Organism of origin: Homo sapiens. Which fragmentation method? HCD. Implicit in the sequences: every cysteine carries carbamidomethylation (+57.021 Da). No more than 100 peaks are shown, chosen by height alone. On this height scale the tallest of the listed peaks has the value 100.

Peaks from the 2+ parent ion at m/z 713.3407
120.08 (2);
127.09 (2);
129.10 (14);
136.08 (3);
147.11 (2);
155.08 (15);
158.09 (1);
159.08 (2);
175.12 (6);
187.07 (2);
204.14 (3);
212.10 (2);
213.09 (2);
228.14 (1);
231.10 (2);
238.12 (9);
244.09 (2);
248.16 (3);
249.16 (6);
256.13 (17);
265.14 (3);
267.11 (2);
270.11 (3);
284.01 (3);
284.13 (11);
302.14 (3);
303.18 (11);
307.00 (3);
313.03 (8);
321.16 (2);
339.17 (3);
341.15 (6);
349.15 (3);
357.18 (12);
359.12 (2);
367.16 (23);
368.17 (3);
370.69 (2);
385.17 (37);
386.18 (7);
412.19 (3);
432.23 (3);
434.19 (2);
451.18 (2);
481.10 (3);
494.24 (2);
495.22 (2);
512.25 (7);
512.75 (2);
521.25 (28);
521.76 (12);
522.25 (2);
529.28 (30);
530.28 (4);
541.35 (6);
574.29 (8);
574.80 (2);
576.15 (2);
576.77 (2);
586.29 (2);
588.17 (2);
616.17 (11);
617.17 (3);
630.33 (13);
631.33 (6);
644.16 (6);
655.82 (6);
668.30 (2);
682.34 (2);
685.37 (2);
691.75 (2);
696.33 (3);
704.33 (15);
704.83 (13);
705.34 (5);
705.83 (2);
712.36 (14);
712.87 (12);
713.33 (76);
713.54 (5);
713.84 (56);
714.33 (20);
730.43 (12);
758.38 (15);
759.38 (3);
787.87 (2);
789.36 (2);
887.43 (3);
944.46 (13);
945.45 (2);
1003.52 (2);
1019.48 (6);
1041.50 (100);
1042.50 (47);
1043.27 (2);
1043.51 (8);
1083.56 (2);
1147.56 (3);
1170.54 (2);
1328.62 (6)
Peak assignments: y1+ at 175.12 | y3+ at 303.18 | y4+ at 432.23 | y5+ at 529.28 | y6+ at 630.33 | y7+ at 758.38 | y8+ at 887.43 | y9+ at 944.46 | y10+ at 1041.50 | y10++ at 521.25 | y11+ at 1170.54 | y13+ at 1328.62 | b2+ at 155.08 | b3+ at 256.13 | b4+ at 385.17 | y1-NH3+ at 158.09 | y5-NH3+ at 512.25 | y7-H2O++ at 370.69 | y11-H2O++ at 576.77 | y13-H2O++ at 655.82 | b3-H2O+ at 238.12 | b4-H2O+ at 367.16 | a2+ at 127.09 | a3+ at 228.14 | a4+ at 357.18 | p-H2O++ at 704.33 | int(GT) at 159.08 | int(GE) at 187.07 | int(TE-H2O) at 213.09 | int(TE) at 231.10 | int(EPG) at 284.13 | int(PGEQ) at 412.19 | b4-H2O+ isotope at 368.17 | b4+ isotope at 386.18 | y10++ isotope at 521.76 | y5+ isotope at 530.28 | y6+ isotope at 631.33 | p-H2O++ isotope at 704.83 | p-H2O++ 2nd isotope at 705.34 | p-H2O++ 3rd isotope at 705.83 | y7+ isotope at 759.38 | y10+ isotope at 1042.50 | y10+ 2nd isotope at 1043.51
Plausible peptides:
- PGTEPGEQTPEGAR [very strong, 99%]
Mods: none
Elemental formula: C58H92N18O24
Monoisotopic mass: 1424.6532 Da
Share of listed intensity explained: 59%
Cleavages seen: 12 of 13
Protein: Myosin light chain kinase 3 (MYLK3, Q32MK0)
Species: Homo sapiens
Observed mass: 1424.667 Da
Order not fixed by the main ion series: G12-A13